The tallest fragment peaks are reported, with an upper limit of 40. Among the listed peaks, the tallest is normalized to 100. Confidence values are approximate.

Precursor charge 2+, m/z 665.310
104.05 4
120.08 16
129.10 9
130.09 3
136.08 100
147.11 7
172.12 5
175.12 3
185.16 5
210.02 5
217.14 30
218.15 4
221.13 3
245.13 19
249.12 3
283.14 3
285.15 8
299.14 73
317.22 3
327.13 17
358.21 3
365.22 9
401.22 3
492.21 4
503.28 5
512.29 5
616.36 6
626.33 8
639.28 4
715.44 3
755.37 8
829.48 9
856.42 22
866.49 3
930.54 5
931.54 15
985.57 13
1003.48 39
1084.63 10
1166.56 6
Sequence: YYFTENFFAK (prob. 99%)
Modifications: none
Molecular formula: C67H84N12O17
Theoretical neutral mass: 1328.6077 Da
Cleavages seen: 9 of 9
Protein's organism: Pseudomonas aeruginosa
Interpreted peaks: Imm-Y at 136.08; a2 at 299.14; y8 at 1003.48; y7 at 856.42; b2 at 327.13; Imm-F at 120.08; y3 at 365.22; y1-H2O at 129.10; y6 at 755.37; y5 at 626.33; y1 at 147.11; y9 at 1166.56; y4 at 512.29; y2 at 218.15; int. FTEN at 492.21; int. FT-CO at 221.13; y1-NH3 at 130.09; int. FT at 249.12

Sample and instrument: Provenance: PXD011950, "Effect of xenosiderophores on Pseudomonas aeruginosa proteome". This sample is of Pseudomonas aeruginosa PAO1 origin. Sample details: strain: PAO1; material: cell lysate; medium: iron-starvation medium. The protease used was trypsin. Mass spectrometer used: Q Exactive.